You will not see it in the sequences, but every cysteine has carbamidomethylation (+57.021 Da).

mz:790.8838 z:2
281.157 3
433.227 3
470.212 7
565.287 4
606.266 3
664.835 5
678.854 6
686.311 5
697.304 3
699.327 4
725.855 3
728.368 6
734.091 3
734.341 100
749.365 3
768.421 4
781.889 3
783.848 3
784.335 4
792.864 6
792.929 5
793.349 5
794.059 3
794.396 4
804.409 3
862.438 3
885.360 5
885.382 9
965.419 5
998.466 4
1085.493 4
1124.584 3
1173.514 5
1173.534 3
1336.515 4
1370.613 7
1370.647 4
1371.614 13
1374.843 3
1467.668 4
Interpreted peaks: 697.304 = y5+ | 784.335 = y6+ +S | 885.382 = y7+ +T | 998.466 = y8+ +I | 1085.493 = y9+ +S | 1370.613 = y12+ +PTS | 1467.668 = y13+ +P | 734.341 = y13++ | 565.287 = b6-H2O+ | 781.889 = precursor-H2O++
First choice: IPPTSSITSCFQSR (high, 99%)
Modifications: only the fixed ones
Elemental formula: C67H109N19O23S
Calculated mass: 1579.7664 Da
Precursor error: -8.5 ppm
Bonds covered: 7 of 13
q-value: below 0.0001

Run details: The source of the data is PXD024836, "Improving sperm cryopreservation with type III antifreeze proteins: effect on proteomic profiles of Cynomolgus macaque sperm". Sample conditions: organism: Macaca fascicularis; material: sperm. The sample was digested using trypsin. Instrument used: timsTOF Pro.